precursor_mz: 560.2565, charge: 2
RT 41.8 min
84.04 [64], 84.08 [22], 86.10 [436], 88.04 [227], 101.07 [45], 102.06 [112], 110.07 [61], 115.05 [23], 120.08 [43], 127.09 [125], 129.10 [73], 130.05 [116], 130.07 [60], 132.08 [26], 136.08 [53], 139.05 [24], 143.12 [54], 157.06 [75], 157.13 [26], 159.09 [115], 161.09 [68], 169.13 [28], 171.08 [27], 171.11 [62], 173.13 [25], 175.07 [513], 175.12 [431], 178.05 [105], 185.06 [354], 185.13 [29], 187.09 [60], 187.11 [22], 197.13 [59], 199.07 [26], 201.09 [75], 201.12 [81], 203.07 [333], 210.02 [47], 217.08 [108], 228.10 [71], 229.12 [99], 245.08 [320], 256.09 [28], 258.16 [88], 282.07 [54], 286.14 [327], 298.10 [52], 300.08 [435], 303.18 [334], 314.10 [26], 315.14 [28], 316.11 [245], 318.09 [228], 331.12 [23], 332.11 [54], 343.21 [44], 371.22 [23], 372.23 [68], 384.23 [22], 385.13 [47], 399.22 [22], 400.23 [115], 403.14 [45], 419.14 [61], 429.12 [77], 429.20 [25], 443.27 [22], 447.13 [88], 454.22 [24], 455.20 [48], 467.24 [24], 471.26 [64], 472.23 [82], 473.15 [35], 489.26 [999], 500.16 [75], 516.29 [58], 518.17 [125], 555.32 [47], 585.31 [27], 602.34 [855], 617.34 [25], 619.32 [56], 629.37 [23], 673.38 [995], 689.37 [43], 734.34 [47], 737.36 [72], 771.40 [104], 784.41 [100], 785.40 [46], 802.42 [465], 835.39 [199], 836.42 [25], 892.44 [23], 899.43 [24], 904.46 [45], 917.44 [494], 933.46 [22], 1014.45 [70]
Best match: DSDEALWQR
How sure: secure, 99%
Not ruled out: nothing close
Theoretical neutral mass: 1118.4993 Da | Share of listed intensity explained: 72% | Bonds covered: 7 of 8 | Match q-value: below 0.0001 | From protein: DNA repair ATPase (RAM_12125, A0A9R0NUP5) | Species: Amycolatopsis mediterranei | Neutral mass: 1118.498 Da | Order not fixed by the main ion series: D1-S2
What each peak is:
* 489.26 = y3
* 673.38 = y5
* 602.34 = y4
* 175.07 = a2
* 917.44 = y7
* 802.42 = y6
* 86.10 = immonium L/I
* 300.08 = b3-H2O
* 175.12 = y1
* 185.06 = b2-H2O
* 303.18 = y2
* 203.07 = b2
* 245.08 = internal-DE
* 316.11 = internal-DEA
* 318.09 = b3
* 88.04 = a1
* 518.17 = b5
* 159.09 = immonium W
* 102.06 = immonium E
* 217.08 = internal-DE-CO
* 784.41 = y6-H2O
* 447.13 = b4
* 472.23 = y3-NH3
* 429.12 = b4-H2O
* 500.16 = b5-H2O
* 201.09 = internal-EA
* 84.04 = immonium E-H2O
* 419.14 = a4
* 332.11 = internal-SDE
* 298.10 = internal-DEA-H2O
* 785.40 = y6-NH3
* 101.07 = immonium Q
* 403.14 = internal-SDEA
* 185.13 = internal-AL
* 315.14 = internal-WQ
* 585.31 = y4-NH3
* 314.10 = internal-SDE-H2O
* 157.13 = internal-AL-CO
* 429.20 = internal-DEAL

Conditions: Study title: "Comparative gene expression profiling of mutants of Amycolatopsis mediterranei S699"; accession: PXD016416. This sample is of Amycolatopsis mediterranei S699 origin. Sample details: material: cells. The digestion used trypsin. Instrument used: Q Exactive.